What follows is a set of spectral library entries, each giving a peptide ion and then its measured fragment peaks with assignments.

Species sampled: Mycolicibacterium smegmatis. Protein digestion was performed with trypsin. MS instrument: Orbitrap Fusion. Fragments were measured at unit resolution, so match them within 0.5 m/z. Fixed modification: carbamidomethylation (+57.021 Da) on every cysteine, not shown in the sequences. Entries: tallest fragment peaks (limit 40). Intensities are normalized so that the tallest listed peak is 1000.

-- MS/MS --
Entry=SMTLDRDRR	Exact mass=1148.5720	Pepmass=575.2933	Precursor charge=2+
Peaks
129.12[43]
143.10[72]
157.08[71] "y1-18"
175.16[603] "y1"
190.98[56] "a2"
199.26[48]
215.10[45]
219.03[65] "b2"
271.41[90]
272.22[56]
292.70[129] "y4-18(2+)"
301.82[109] "y4(2+)"
313.14[54]
314.20[55] "y2-17"
331.30[104] "y2"
411.27[54]
426.73[39]
479.15[43]
480.09[55]
488.42[130] "b8(2+)"
497.22[199]
498.06[62]
536.41[355]
545.44[513]
548.72[135]
557.54[773]
558.34[81]
566.54[1000] "precursor-18(2+)"
642.40[42]
703.51[38]
801.41[59] "b7-18"
818.44[45]
819.42[168] "b7"
820.37[59] "b7 M+1"
897.48[42]
915.59[47]
933.51[152]
957.45[77] "b8-18"
958.44[45]
975.50[89] "b8"
Estimated probability: 0.90

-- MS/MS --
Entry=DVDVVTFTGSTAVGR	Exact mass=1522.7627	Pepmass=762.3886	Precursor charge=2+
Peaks
147.06[82]
157.12[138] "y1-18"
159.05[78]
173.11[81]
175.11[246] "y1"
185.15[123]
187.13[636] "a2"
188.12[84]
201.09[124]
215.11[525] "b2"
228.23[89]
232.21[159] "y2"
242.26[137]
272.17[99]
304.16[168]
314.19[139] "y3-17"
330.09[1000] "b3"
331.17[282] "y3"
401.14[110] "a4"
402.26[132] "y4"
429.25[343] "b4"
441.18[79]
512.36[94]
516.24[146]
517.10[88]
559.93[96]
570.17[78]
631.38[89]
647.36[229] "y7"
648.39[79] "y7 M+1"
649.36[108]
748.40[370] "y8"
749.46[157] "y8 M+1"
895.46[315] "y9"
896.54[169] "y9 M+1"
944.45[77]
996.63[728] "y10"
997.66[417] "y10 M+1"
1095.64[407] "y11"
1096.58[314] "y11 M+1"
Estimated probability: 0.99

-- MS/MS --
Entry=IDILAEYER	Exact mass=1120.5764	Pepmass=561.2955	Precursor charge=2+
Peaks
129.10[140]
130.12[186]
136.09[311] "immonium Y"
159.09[125]
169.00[124]
171.07[136]
175.12[603] "y1"
183.17[241]
185.10[179]
186.15[134]
187.16[567]
199.16[180]
201.13[467] "a2"
217.13[241]
229.15[621] "b2"
284.16[187]
342.21[384] "b3"
356.30[141]
413.18[158]
450.23[133] "y3-17"
467.18[265] "y3"
473.30[257]
500.40[123]
543.29[171]
568.65[149]
574.36[123]
596.28[256] "y4"
618.39[124]
627.95[143]
667.35[1000] "y5"
668.30[209] "y5 M+1"
673.41[143]
780.39[950] "y6"
781.36[230] "y6 M+1"
802.35[122]
893.53[445] "y7"
894.51[212] "y7 M+1"
945.61[154]
1008.61[588] "y8"
1009.59[149] "y8 M+1"
Estimated probability: 0.99